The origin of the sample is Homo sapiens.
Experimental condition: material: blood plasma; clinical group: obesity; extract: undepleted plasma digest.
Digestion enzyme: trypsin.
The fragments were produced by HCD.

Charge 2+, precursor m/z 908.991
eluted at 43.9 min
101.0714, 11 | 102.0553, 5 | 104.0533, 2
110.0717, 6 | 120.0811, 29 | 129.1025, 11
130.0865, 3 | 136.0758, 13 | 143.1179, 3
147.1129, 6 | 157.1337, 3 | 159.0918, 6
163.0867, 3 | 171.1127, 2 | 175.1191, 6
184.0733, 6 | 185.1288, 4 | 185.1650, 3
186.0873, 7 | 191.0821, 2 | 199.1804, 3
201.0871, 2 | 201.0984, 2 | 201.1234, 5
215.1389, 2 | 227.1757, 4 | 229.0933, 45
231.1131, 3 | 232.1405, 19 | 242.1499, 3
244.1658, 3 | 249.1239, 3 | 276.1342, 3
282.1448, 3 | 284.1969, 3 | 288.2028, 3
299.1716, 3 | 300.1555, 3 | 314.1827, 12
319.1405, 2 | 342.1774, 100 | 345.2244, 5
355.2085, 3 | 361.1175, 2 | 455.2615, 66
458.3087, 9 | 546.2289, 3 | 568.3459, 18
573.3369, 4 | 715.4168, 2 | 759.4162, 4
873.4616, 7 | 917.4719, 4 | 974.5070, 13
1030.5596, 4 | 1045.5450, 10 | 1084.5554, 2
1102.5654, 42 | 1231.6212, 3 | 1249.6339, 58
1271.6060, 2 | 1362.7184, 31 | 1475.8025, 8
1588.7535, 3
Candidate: [+43.0058]-GQLLIFGATNWDLIGR, 0.99
Modifications: carbamylation on the N-terminus | Elemental formula: C83H129N23O23 | Calculated monoisotopic mass: 1815.9632 Da | Bonds covered: 14 of 15 | Residues whose order the peaks leave open: G1-Q2
Ion assignments:
101.0714, 11 <Imm-Q> | 102.0553, 5 <?> | 104.0533, 2 <?>
110.0717, 6 <?> | 120.0811, 29 <Imm-F> | 129.1025, 11 <?>
130.0865, 3 <?> | 136.0758, 13 <?> | 143.1179, 3 <internal IG-CO>
147.1129, 6 <?> | 157.1337, 3 <?> | 159.0918, 6 <Imm-W>
163.0867, 3 <?> | 171.1127, 2 <internal IG> | 175.1191, 6 <y1>
184.0733, 6 <?> | 185.1288, 4 <?> | 185.1650, 3 <?>
186.0873, 7 <?> | 191.0821, 2 <?> | 199.1804, 3 <internal LL-CO>
201.0871, 2 <?> | 201.0984, 2 <a2> | 201.1234, 5 <?>
215.1389, 2 <?> | 227.1757, 4 <internal LL> | 229.0933, 45 <b2>
231.1131, 3 <?> | 232.1405, 19 <y2> | 242.1499, 3 <internal QL>
244.1658, 3 <?> | 249.1239, 3 <?> | 276.1342, 3 <internal FGA>
282.1448, 3 <?> | 284.1969, 3 <internal LIG> | 288.2028, 3 <?>
299.1716, 3 <?> | 300.1555, 3 <?> | 314.1827, 12 <a3>
319.1405, 2 <?> | 342.1774, 100 <b3> | 345.2244, 5 <y3>
355.2085, 3 <?> | 361.1175, 2 <?> | 455.2615, 66 <b4>
458.3087, 9 <y4> | 546.2289, 3 <?> | 568.3459, 18 <b5>
573.3369, 4 <y5> | 715.4168, 2 <b6> | 759.4162, 4 <y6>
873.4616, 7 <y7> | 917.4719, 4 <?> | 974.5070, 13 <y8>
1030.5596, 4 <?> | 1045.5450, 10 <y9> | 1084.5554, 2 <y10-H2O>
1102.5654, 42 <y10> | 1231.6212, 3 <y11-H2O> | 1249.6339, 58 <y11>
1271.6060, 2 <?> | 1362.7184, 31 <y12> | 1475.8025, 8 <y13>
1588.7535, 3 <?>